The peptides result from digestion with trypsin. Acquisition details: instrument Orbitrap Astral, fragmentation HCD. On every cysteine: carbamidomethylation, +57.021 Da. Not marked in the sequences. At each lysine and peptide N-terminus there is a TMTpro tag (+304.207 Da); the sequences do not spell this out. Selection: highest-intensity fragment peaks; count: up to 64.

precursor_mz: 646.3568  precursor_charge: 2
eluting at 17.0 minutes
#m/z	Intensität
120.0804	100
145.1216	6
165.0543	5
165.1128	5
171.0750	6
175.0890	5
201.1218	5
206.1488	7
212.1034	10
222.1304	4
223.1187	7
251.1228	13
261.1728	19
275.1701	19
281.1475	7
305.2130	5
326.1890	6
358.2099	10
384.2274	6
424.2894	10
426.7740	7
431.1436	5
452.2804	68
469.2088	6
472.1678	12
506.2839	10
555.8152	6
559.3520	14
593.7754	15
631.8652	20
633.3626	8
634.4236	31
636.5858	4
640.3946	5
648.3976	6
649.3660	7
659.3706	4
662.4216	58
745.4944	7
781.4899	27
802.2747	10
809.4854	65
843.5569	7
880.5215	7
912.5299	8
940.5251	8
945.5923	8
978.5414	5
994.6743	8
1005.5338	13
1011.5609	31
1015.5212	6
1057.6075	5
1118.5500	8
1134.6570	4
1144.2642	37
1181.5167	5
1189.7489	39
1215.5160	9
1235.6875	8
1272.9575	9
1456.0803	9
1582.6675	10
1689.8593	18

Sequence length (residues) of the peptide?
8 residues.

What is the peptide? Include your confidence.
FPLFMAVY
ID confidence: 0.95

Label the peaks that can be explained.
F immonium 120.08
y2 281.15
whole tag 305.21
int. PLF 358.21
a1 424.29
b1 452.28
a3 634.42
b3 662.42
a4 781.49
b4 809.49
a5 912.53
b5 940.53
b6 1011.56

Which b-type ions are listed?
b1, b3, b4, b5 and b6.

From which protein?
Glycerol-3-phosphate dehydrogenase [NAD(+)], cytoplasmic (GPD1, P21695), residues 319 to 326.